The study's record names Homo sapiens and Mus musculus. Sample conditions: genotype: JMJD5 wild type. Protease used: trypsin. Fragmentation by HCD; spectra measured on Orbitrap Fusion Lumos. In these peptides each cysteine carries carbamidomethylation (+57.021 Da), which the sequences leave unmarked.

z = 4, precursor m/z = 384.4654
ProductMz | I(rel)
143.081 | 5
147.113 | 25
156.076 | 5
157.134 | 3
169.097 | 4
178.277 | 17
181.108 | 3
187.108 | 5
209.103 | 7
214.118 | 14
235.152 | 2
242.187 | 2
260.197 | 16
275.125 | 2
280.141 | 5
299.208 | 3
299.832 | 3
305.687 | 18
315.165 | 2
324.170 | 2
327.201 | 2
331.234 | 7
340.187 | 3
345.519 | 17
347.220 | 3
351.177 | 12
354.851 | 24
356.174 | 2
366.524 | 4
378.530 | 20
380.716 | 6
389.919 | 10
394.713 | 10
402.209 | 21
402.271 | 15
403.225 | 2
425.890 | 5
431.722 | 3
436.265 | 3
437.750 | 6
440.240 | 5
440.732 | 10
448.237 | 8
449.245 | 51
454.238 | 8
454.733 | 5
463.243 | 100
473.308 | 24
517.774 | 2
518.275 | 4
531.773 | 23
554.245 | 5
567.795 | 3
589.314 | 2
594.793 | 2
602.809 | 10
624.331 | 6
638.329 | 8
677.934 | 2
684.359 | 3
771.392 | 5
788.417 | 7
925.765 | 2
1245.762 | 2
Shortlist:
* RVGRTMSHHAAALK: secure, 99%
Modifications: none | Elemental formula: C64H111N25O17S | Theoretical neutral mass: 1533.8310 Da | Intensity explained: 66% | Bonds covered: 8 of 13 | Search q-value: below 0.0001 | Precursor neutral mass: 1533.832 Da | Order taken from the database: R1-R4, T5-S7
Ions assigned: 143.081 AA internal, 147.113 y1, 181.108 HA-28 internal, 209.103 HA internal, 214.118 AAA internal, 235.152 b4^2+, 242.187 y2-18, 260.197 y2, 275.125 HH internal, 280.141 HAA internal, 305.687 y6^2+, 327.201 AAAL internal, 331.234 y3, 351.177 HAAA internal, 354.851 b9^3+, 378.530 b10^3+, 394.713 b7^2+, 402.209 b11^3+, 402.271 y4, 425.890 b12^3+, 454.238 b8-18^2+, 454.733 b8-17^2+, 463.243 b8^2+, 473.308 y5, 531.773 b9^2+, 602.809 b11^2+, 638.329 b12^2+, 684.359 b6-17, 771.392 b7-17, 788.417 b7